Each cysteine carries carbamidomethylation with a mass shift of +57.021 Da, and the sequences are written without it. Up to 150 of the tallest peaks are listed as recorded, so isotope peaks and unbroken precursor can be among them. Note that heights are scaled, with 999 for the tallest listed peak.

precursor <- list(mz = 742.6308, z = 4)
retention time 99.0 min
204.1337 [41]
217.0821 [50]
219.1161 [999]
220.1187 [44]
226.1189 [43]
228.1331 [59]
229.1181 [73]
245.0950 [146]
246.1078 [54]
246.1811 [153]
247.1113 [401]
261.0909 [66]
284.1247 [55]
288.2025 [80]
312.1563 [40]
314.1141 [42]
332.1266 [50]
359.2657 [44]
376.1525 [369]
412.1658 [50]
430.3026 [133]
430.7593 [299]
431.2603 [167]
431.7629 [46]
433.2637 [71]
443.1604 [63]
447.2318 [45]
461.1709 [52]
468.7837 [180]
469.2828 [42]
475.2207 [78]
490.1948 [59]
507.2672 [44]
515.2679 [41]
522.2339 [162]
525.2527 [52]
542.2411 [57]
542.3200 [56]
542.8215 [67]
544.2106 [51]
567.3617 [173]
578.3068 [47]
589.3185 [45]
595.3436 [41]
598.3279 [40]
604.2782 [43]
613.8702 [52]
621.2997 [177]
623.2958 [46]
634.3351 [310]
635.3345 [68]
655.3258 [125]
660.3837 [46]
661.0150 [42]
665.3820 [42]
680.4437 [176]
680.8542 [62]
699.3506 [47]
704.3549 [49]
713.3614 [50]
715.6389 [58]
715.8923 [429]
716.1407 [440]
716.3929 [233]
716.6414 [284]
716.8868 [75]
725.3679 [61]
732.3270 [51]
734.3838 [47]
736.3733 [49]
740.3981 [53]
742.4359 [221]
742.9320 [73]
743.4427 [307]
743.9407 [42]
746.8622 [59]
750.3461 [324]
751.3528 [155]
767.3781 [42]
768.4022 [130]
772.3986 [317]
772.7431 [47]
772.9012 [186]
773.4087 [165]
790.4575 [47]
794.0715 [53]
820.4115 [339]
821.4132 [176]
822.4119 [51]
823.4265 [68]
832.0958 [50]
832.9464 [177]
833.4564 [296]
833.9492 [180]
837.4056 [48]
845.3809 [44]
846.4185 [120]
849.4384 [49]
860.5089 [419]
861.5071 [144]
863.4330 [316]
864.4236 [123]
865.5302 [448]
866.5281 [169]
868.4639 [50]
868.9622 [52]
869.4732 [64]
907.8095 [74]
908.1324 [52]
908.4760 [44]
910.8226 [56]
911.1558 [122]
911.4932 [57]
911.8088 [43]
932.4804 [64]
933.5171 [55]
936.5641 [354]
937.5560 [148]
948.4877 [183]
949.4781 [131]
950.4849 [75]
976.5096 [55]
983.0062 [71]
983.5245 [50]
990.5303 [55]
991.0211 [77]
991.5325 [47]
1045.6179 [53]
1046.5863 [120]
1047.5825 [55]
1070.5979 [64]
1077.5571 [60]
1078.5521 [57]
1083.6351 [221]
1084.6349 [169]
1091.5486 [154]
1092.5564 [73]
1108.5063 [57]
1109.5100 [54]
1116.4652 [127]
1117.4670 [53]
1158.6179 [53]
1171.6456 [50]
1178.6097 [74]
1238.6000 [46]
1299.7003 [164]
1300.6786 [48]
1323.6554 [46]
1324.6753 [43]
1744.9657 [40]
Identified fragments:
a2 219.1161
a2 13C 220.1187
y2 246.1811
b2 247.1113
b3-CH4SO 312.1563
int(PM[Oxidation]S) 332.1266
y3 359.2657
b3 376.1525
y4 430.3026
y8++ 433.2637
int(PM[Oxidation]SE) 461.1709
y9++ 468.7837
y9++ 13C 469.2828
b4 475.2207
y14+++ 515.2679
y10++ 542.3200
y10++ 13C 542.8215
y5 567.3617
b6-CH4SO 595.3436
y11-NH3++ 598.3279
y6 680.4437
y14-CH4SO++ 740.3981
y14++ 772.3986
y14++ 13C 772.9012
y14++ 13C2 773.4087
y22+++ 794.0715
y8 865.5302
y8 13C 866.5281
y25+++ 907.8095
y9 936.5641
y18++ 990.5303
y10 1083.6351
y10 13C 1084.6349
y12 1299.7003
b12 1323.6554
Call: M[Oxidation]VEVLAEEAHVVTPM[Oxidation]SEFAGQIHAIVK (confidence 99%)
Formula: C131H211N33O41S2; Monoisotopic mass: 2966.4882 Da; Bond coverage: 16 of 26; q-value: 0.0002; Species: Nematostella vectensis; Precursor neutral mass: 2966.494 Da

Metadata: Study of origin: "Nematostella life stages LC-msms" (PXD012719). Species of origin: Nematostella vectensis. Digest: trypsin. Data were collected with HCD fragmentation on Q Exactive.